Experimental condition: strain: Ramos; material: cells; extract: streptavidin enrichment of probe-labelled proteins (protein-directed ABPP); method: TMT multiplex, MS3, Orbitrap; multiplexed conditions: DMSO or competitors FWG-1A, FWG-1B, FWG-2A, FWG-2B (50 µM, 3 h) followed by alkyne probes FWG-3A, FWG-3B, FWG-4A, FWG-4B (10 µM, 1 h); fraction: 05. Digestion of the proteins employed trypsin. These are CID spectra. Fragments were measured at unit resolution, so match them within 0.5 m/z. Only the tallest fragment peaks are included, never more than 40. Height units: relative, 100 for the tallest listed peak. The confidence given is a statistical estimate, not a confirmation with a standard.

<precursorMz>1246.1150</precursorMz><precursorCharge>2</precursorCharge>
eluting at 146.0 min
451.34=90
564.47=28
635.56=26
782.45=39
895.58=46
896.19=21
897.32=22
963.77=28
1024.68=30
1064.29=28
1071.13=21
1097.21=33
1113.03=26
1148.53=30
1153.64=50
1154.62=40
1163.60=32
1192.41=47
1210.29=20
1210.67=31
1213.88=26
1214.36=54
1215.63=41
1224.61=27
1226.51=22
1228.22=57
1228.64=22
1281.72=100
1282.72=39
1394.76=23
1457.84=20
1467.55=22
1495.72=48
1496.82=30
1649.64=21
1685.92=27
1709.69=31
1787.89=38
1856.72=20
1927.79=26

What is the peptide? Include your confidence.
SDLEMQYETLQEELM(ox)ALK(tmtpro) (firm)

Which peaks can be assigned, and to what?
451.34 → y1
564.47 → y2
635.56 → y3
782.45 → y4
895.58 → y5
1024.68 → y6
1097.21 → b9
1153.64 → y7
1154.62 → y7 iso1
1210.67 → b10
1281.72 → y8
1282.72 → y8 iso1
1394.76 → y9
1467.55 → b12
1495.72 → y10
1496.82 → y10 iso1
1709.69 → b14
1787.89 → y12
1856.72 → b15
1927.79 → b16

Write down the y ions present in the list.
y1, y2, y3, y4, y5, y6, y7, y8, y9, y10 and y12.

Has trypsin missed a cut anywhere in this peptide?
It has none.

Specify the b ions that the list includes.
b9, b10, b12, b14, b15 and b16.